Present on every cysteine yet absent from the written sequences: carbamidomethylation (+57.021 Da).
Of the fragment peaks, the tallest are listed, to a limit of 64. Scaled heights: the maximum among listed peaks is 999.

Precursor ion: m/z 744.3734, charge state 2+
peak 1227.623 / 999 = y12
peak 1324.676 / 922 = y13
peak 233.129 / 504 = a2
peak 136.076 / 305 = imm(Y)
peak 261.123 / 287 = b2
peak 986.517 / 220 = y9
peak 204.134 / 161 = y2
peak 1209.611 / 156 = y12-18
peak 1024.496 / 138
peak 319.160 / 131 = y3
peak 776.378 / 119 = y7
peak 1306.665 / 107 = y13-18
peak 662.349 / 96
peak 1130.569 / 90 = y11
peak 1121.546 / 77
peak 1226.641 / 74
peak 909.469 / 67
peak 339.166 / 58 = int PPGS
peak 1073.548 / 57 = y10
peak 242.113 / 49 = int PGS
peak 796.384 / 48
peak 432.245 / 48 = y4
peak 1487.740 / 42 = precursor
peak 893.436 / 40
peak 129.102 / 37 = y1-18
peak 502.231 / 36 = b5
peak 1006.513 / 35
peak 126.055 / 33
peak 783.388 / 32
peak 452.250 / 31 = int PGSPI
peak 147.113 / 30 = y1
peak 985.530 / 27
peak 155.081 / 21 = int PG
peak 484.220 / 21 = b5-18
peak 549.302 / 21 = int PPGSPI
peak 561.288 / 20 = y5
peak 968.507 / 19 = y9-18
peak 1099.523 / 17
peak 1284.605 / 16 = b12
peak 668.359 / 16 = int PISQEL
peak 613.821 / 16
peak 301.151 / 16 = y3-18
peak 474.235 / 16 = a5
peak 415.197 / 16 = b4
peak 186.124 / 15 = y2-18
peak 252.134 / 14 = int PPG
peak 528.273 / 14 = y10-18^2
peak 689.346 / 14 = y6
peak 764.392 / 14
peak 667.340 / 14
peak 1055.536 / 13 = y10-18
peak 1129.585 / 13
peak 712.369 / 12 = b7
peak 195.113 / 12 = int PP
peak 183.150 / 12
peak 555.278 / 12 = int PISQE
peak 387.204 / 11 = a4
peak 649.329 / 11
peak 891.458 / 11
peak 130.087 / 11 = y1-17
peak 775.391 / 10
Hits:
1) YPPGSPISQELN(deam)GK	near certain
Modifications: deamidation on N12
Calculated monoisotopic mass: 1486.7304 Da
Error: +1.3 ppm
Explained intensity: 86%
Bonds covered: 12 of 13
From protein: Uncharacterized protein (NVIE_001500, A0A060HFG1)
Species: Nitrososphaera viennensis
Observed mass: 1486.732 Da
Order not fixed by the main ion series: P6-I7

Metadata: The sample is from Nitrososphaera viennensis EN76. The study characterises the membrane protein complexes of the ammonia-oxidizing archaeon Nitrososphaera viennensis to determine the subunit composition of the ammonia monooxygenase (AMO) complex. Membrane proteins from bioreactor-grown cells were separated by blue native PAGE, and gel bands were analysed by proteomics. The main AMO band was further resolved by SDS-Tricine-PAGE, and an AmoC band was digested with trypsin, chymotrypsin or GluC to distinguish AmoC homologs. Sample details: strain: EN76; material: membrane fraction; medium: freshwater medium with ammonium chloride and pyruvate; setting: continuous bioreactor culture; extract: n-dodecyl-beta-D-maltoside solubilised membrane proteins, gel bands. Proteins were digested with trypsin. Source instrument: Q Exactive HF. Charge deconvolution was applied to those fragments whose charge was readable.